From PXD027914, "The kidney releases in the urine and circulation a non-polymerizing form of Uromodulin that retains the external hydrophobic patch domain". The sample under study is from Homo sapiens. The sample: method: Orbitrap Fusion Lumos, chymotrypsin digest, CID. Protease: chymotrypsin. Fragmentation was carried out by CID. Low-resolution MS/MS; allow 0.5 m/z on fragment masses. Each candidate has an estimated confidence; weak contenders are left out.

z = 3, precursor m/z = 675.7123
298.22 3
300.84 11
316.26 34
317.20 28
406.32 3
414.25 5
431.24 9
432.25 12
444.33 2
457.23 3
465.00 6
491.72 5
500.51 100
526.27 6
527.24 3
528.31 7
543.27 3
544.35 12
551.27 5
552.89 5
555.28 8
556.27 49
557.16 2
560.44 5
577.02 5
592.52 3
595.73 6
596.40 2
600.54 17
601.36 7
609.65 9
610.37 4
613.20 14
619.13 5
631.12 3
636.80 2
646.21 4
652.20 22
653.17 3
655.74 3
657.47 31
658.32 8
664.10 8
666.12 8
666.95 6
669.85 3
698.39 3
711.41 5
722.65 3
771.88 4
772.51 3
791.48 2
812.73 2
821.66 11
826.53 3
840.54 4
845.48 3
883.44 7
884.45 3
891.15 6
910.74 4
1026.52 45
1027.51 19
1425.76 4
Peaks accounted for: 444.33 (y(4)) | 600.54 (y(5)) | 300.84 (y(5)^2) | 500.51 (y(9)^2) | 657.47 (y(12)^2) | 722.65 (y(13)^2) | 771.88 (y(14)^2) | 821.66 (y(15)^2) | 711.41 (b(6)) | 1026.52 (b(9)) | 1425.76 (b(13)) | 791.48 (b(14)^2) | 613.20 (b(16)^3) | 698.39 (y(6)-17) | 826.53 (y(7)-17) | 601.36 (y(5) M+1) | 1027.51 (b(9) M+1)
Best match: VQRVVESLDVGQDRVRVA (firm)
Formula: C85H149N29O28 | Monoisotopic mass: 2024.1127 Da | Error: +1.2 ppm | Matched intensity: 45% | Bonds covered: 8 of 17 | Protein match: Collagen alpha-3(VI) chain (COL6A3, P12111) | Precursor neutral mass: 2024.115 Da | Termini: one end was not made by the enzyme | Order taken from the database: V1-R3, S7-D9, V10-D13, V15-R16, V17-A18